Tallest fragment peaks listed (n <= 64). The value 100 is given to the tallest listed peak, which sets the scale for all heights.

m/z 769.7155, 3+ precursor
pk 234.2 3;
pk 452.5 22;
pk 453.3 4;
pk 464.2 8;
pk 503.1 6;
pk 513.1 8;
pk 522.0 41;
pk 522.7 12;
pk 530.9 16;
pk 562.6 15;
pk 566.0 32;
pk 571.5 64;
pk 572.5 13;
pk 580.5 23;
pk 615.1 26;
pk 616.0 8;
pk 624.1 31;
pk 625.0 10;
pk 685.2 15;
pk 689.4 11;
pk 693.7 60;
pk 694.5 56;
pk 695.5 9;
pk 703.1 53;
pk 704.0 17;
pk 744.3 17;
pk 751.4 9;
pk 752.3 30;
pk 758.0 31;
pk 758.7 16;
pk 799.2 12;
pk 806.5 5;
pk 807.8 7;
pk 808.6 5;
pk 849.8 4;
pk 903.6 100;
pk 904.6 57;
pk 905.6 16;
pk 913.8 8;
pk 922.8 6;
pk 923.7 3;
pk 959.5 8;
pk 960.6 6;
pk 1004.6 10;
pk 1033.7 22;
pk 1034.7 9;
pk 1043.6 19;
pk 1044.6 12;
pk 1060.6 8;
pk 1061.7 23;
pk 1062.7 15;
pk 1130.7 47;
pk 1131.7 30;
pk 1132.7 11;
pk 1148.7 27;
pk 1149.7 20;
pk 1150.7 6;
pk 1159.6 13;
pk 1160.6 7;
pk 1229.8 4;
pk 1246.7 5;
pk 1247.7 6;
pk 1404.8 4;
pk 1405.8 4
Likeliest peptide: N[Deamidated]GTLDKNSQTVSGTPITQTESK, 90%
Modifications: deamidation on N1
Chemical formula: C94H159N27O40
Calculated monoisotopic mass: 2306.1238 Da
Explained intensity: 53%
Bonds covered: 10 of 21
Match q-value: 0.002
Protein's organism: Saccharomyces cerevisiae
Precursor neutral mass: 2306.125 Da
Peak annotations:
m/z 903.6: y8
m/z 571.5: b11-H2O^2+
m/z 904.6: y8 isotope
m/z 703.1: b14^2+
m/z 566.0: y11-H2O^2+
m/z 624.1: b12^2+
m/z 1148.7: y11
m/z 1061.7: y10
m/z 580.5: b11^2+
m/z 452.5: y8^2+
m/z 1149.7: y11 isotope
m/z 1043.6: y10-H2O or b10-NH3
m/z 744.3: b7
m/z 530.9: b10^2+
m/z 1062.7: y10 isotope
m/z 1159.6: b11
m/z 799.2: b16-H2O^2+
m/z 1004.6: y9
m/z 751.4: b15^2+
m/z 1060.6: b10
m/z 959.5: b9
m/z 464.2: y4
m/z 1160.6: b11 isotope
m/z 922.8: b18^2+
m/z 960.6: b9 isotope
m/z 503.1: y9^2+
m/z 1247.7: y12
m/z 806.5: y7
m/z 1246.7: b12
m/z 1404.8: b14
m/z 1405.8: b14 isotope
m/z 234.2: y2

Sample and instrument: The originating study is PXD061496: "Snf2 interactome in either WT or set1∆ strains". This one is from Saccharomyces cerevisiae. Experimental condition: material: Snf2-GFP affinity purification; extract: GFP nanobody pull-down, in-gel trypsin digest. Digested with trypsin. Analysis was carried out on Orbitrap Fusion. Expect fragment mass errors of up to 0.5 m/z.